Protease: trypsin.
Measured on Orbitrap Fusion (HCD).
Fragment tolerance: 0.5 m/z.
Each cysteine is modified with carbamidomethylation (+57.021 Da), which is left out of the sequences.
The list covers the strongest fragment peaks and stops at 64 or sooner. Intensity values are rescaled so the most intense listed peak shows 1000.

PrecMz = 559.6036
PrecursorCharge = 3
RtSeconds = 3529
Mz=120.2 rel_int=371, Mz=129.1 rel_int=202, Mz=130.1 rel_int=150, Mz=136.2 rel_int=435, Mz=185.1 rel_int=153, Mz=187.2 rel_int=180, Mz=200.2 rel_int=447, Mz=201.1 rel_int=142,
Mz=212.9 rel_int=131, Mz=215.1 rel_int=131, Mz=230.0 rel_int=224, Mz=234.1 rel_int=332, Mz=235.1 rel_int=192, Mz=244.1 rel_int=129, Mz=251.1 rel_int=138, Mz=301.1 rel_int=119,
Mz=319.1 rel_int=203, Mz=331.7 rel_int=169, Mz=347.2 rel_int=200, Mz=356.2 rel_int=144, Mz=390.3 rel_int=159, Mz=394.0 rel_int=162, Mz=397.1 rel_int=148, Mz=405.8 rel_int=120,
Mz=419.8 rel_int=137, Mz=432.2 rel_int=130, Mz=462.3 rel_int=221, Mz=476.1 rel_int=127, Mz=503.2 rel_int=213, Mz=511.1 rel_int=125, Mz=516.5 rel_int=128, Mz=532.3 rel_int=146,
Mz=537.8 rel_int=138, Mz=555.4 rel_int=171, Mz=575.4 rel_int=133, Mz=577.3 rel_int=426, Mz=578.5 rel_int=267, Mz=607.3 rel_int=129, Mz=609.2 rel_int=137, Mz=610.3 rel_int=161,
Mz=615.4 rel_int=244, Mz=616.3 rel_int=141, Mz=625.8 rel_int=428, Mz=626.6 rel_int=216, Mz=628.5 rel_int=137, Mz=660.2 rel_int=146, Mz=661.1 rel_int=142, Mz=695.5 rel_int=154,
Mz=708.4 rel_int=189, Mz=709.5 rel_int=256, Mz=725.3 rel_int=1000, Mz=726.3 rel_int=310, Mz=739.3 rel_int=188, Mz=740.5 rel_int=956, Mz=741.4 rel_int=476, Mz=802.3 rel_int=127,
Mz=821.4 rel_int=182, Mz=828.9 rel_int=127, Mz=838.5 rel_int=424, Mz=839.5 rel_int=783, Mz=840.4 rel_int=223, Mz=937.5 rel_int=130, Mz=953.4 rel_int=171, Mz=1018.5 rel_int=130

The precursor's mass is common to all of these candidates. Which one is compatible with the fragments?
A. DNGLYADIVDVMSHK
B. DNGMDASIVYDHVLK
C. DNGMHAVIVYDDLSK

C, which is DNGMHAVIVYDDLSK. Looking at matched b and y ions, we get 3 for A, 4 for B and 14 for C.

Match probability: 0.99
Labelled peaks:
y2: 234.1
y3: 347.2
y4: 462.3
y5: 577.3
y6: 740.5
y7: 839.5
b2: 230.0
b5: 555.4
b7: 725.3
b8: 838.5
b8 2+: 419.8
b9: 937.5
y1-H2O: 129.1
b6-NH3: 609.2
immonium Y: 136.2
b7 13C: 726.3
y6 13C: 741.4
y7 13C: 840.4